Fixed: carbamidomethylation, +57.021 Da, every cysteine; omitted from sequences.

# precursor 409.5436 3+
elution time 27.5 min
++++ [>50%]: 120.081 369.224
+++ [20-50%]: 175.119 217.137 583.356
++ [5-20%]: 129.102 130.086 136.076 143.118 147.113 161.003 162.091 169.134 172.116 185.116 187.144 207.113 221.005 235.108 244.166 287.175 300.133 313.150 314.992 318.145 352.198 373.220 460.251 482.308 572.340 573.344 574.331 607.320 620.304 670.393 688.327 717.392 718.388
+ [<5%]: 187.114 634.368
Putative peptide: TGKDFAFSPTR
Probability correct: 99%
Elemental formula: C55H83N15O17
Error: -0.1 ppm
Cleavages seen: 5 of 10
Observed mass: 1225.609 Da
Assigned peaks: 175.119 [y1 +R], 373.220 [y3 +PT], 187.114 [y3++], 460.251 [y4 +S], 607.320 [y5 +F], 287.175 [b3 +TGK], 620.304 [b6 +DFA], 120.081 [Imm-F]
Likely interfering peptide: FSTIPPR, charge 2, m/z 409.23; its peaks: 235.108 [b2], 369.224 [y3], 482.308 [y4], 583.356 [y5], 670.393 [y6]

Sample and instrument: Conditions of this sample: organism: Metallosphaera javensis; material: whole cells; treatment: none (host monoculture). The sample was digested using trypsin. Spectra were recorded on Orbitrap Exploris 480 using HCD fragmentation.